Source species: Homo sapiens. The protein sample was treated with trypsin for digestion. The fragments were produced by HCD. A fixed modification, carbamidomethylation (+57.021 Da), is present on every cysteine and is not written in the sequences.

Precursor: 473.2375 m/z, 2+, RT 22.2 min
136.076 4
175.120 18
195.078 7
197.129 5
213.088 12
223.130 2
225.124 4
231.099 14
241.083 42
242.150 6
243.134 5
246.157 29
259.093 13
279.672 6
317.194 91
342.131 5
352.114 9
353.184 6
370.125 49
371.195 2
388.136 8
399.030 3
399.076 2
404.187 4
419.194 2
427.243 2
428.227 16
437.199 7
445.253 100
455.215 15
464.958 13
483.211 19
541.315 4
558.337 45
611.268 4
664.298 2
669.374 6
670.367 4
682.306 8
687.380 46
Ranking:
#1 EEELQAAR [99%]
PTMs: none; Calculated mass: 944.4563 Da; Share of listed intensity explained: 86%; Cleavages seen: 6 of 7; Organism: Homo sapiens; Observed mass: 944.460 Da; Order not shown by the fragments: none
Peak annotations:
175.120 → y1
246.157 → y2
317.194 → y3
445.253 → y4
223.130 → y4++
558.337 → y5
279.672 → y5++
687.380 → y6
259.093 → b2
388.136 → b3
427.243 → y4-H2O
428.227 → y4-NH3
541.315 → y5-NH3
669.374 → y6-H2O
241.083 → b2-H2O
370.125 → b3-H2O
483.211 → b4-H2O
611.268 → b5-H2O
682.306 → b6-H2O
231.099 → a2
225.124 → internal EL-H2O
242.150 → internal LQ
243.134 → internal EL
353.184 → internal ELQ-H2O
371.195 → internal ELQ